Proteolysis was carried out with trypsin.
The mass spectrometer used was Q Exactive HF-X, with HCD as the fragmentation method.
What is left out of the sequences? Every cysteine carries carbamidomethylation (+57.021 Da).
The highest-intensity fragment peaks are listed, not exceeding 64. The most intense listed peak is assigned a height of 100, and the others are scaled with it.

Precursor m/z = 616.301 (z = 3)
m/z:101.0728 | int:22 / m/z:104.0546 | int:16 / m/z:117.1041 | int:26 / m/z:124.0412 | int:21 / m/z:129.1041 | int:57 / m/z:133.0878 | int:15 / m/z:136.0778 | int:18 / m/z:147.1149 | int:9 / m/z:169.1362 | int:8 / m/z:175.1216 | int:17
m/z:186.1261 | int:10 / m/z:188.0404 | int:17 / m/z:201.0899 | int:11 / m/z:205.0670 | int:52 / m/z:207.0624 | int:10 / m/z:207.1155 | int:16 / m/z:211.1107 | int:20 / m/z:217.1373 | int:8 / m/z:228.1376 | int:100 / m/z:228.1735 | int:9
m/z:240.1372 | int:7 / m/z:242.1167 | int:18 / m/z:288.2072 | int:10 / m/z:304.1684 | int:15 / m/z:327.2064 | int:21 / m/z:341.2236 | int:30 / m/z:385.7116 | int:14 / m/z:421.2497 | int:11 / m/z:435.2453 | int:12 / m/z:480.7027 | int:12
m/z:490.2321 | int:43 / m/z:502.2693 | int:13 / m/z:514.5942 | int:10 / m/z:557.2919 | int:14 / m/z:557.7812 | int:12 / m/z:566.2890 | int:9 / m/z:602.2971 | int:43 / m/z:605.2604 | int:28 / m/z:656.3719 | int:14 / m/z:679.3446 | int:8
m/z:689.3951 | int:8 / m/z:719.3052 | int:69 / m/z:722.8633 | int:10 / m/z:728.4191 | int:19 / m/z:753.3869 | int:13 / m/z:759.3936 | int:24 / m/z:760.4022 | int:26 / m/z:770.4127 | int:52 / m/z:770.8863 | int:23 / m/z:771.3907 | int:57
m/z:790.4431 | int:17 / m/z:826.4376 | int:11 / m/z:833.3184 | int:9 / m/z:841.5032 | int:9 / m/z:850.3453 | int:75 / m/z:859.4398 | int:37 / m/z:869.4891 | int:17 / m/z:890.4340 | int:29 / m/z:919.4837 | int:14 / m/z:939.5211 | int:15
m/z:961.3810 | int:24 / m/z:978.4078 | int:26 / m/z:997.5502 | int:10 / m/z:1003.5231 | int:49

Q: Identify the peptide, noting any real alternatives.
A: VKEEGLNVQMNDGEER - secure

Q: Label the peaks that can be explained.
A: 101.0728 = immonium Q, 104.0546 = immonium M, 175.1216 = y1, 228.1735 = b2, 304.1684 = y2, 327.2064 = internal LNV, 385.7116 = b7++, 435.2453 = b8++, 480.7027 = y8-H2O++, 490.2321 = y4, 605.2604 = y5, 656.3719 = b6, 719.3052 = y6, 753.3869 = b7-NH3, 770.4127 = b7, 833.3184 = y7-NH3, 850.3453 = y7, 869.4891 = b8, 961.3810 = y8-NH3, 978.4078 = y8, 997.5502 = b9

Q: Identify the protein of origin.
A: 3-deoxy-7-phosphoheptulonate synthase (aroF, A0AAW9JVY2, Carnobacterium maltaromaticum), residues 21 to 36.

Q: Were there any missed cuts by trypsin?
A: Yes, 1; the enzyme did not cut after K2.